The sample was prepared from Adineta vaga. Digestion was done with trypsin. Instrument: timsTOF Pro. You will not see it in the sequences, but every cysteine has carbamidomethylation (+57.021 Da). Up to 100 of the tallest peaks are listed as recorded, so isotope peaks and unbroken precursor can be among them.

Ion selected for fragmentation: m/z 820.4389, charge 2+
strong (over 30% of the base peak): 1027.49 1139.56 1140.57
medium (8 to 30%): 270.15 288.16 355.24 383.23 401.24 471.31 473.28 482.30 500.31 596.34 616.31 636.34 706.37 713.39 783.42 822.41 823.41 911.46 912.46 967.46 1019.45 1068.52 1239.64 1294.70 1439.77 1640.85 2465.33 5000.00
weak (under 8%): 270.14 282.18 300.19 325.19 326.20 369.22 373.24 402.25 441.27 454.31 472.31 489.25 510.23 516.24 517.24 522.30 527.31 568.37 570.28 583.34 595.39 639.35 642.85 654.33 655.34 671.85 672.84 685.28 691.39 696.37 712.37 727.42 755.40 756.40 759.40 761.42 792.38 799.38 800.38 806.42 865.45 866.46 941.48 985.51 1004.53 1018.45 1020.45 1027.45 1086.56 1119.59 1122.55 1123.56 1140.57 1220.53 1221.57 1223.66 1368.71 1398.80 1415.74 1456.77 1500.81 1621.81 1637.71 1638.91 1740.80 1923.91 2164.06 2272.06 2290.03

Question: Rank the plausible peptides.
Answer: SLSLVLDEFYANLR
How sure: almost certain

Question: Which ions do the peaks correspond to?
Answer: y8 = 1027.49, y6 = 783.42, y10 = 1239.64, b4-18 = 383.23, y5 = 636.34, b5 = 500.31, y4 = 473.28, b5-18 = 482.30, b3 = 288.16, b4 = 401.24, y12 = 1439.77, b6-18 = 595.39, int. SLV = 300.19, b4+i = 402.25, y9-18 = 1122.55, a4 = 373.24, b3-18 = 270.14, b9 = 1004.53, y9-18+i = 1123.56, int. LVLD = 441.27
Apparently also in the isolation window: VSCLGVTEDGMAVATGSWDSFLR, 3+, precursor 820.06. Ions: b5 = 517.24, y4 = 522.30, b6 = 616.31, y6 = 823.41, y8 = 967.46, y9 = 1068.52, b12 = 1220.53